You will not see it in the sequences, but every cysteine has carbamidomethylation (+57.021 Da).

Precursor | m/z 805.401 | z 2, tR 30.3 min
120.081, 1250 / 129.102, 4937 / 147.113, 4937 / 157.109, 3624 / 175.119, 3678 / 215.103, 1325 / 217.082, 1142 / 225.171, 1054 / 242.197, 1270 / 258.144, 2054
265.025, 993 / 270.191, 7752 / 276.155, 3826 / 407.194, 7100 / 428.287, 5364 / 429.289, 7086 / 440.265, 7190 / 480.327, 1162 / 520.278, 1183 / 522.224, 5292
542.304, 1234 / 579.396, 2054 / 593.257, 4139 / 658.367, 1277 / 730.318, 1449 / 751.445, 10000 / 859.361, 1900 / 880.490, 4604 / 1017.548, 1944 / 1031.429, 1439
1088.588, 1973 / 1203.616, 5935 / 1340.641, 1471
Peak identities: y1 +K 147.113, y2 +E 276.155, y3 +M 407.194, y4 +D 522.224, y5 +A 593.257, y6 +H 730.318, y7 +E 859.361, y9 +GD 1031.429, b2 +RI 270.191, b4 +PI 480.327, b5 +V 579.396, b7 +GD 751.445, b8 +E 880.490, b9 +H 1017.548, b10 +A 1088.588, b11 +D 1203.616, y1-H2O 129.102, y2-H2O 258.144, a2 242.197
First choice: RIPIVGDEHADMEK
Match confidence: confident, 99%
Mods: none | Formula: C68H112N20O23S | Matched intensity: 66% | Bond coverage: 10 of 13 | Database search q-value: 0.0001 | Species: Escherichia coli

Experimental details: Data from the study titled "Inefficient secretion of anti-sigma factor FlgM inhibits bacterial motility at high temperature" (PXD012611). The material is from Escherichia coli. Sample details: run type: fraction series; material: cells; pool: peptides of all growth temperatures (37°C and 42°C); extract: high pH reversed-phase peptide fraction. Proteolytic enzyme: trypsin. Instrument = Q Exactive.